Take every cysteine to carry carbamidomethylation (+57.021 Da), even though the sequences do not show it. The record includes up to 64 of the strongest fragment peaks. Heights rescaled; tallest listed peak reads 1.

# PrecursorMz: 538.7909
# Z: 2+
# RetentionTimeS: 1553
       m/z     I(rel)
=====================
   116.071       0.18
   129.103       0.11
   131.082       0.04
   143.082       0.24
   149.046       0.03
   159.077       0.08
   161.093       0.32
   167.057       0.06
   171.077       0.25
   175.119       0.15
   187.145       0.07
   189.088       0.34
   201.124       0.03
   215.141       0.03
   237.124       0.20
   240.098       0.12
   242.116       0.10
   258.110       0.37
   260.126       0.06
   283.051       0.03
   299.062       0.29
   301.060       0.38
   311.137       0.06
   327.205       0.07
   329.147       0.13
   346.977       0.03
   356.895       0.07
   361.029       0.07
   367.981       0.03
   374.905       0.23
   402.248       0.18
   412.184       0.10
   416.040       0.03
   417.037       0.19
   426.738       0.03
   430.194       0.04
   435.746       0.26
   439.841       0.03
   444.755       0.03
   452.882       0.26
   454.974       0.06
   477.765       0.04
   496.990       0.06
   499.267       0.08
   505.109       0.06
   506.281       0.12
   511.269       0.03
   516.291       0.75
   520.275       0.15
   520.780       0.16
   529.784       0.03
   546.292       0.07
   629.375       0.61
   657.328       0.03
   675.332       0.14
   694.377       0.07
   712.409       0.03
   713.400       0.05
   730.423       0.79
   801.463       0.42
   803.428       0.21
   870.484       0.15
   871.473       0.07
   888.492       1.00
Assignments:
131.082: int(SA-CO)
159.077: int(SA)
161.093: a(2)
171.077: b(2)-H2O
175.119: y(1)
187.145: int(TI-CO)
189.088: b(2)
215.141: int(TI)
242.116: int(TSA-H2O)
258.110: b(3)-H2O
260.126: int(TSA)
329.147: b(4)-H2O
402.248: y(4)
430.194: b(5)-H2O
435.746: y(9)-H2O++
444.755: y(9)++
499.267: y(5)-NH3
516.291: y(5)
529.784: parent-H2O++
629.375: y(6)
657.328: b(7)-H2O
675.332: b(7)
712.409: y(7)-H2O
713.400: y(7)-NH3
730.423: y(7)
801.463: y(8)
870.484: y(9)-H2O
871.473: y(9)-NH3
888.492: y(9)
Best match: STSATINGGLR, secure
Molecular formula: C43H77N15O17; Calculated mass: 1075.5622 Da; Protein match: Villin-like protein (VILL, O15195); Location: 787-797; Taxon: Homo sapiens; Measured neutral mass: 1075.567 Da

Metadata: The origin of the sample is Homo sapiens. Fragmentation type: HCD.